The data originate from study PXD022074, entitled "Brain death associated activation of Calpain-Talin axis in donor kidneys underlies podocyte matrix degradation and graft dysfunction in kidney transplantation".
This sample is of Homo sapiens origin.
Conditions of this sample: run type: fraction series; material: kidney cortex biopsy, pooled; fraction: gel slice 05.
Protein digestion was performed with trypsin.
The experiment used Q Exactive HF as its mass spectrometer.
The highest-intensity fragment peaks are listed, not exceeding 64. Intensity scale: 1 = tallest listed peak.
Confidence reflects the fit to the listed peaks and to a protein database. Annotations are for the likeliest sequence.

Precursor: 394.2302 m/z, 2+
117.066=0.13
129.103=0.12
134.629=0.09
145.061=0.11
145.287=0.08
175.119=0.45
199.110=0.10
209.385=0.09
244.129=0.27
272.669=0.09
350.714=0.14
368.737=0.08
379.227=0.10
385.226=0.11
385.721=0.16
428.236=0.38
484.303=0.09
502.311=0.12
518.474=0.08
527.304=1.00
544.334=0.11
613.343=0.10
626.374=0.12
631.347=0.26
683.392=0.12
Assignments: a2 at 117.066; b2 at 145.061; y1 at 175.119; b3 at 244.129; y4++ at 272.669; y6++ at 350.714; prec-H2O++ at 385.226; prec-NH3++ at 385.721; y3-NH3 at 428.236; y4-NH3 at 527.304; y4 at 544.334; b6 at 613.343; y5-NH3 at 626.374; y6-NH3 at 683.392
Putative peptide: SGVVNRR, 95%
PTMs: none; Formula: C31H58N14O10; Theoretical neutral mass: 786.4460 Da; Precursor mass error: -0.2 ppm; Share of listed intensity explained: 73%; Bond coverage: 4 of 6; From protein: Tight junction protein 1 (TJP1, Q07157); Position in protein: 144-150; Order not shown by the fragments: V4-R6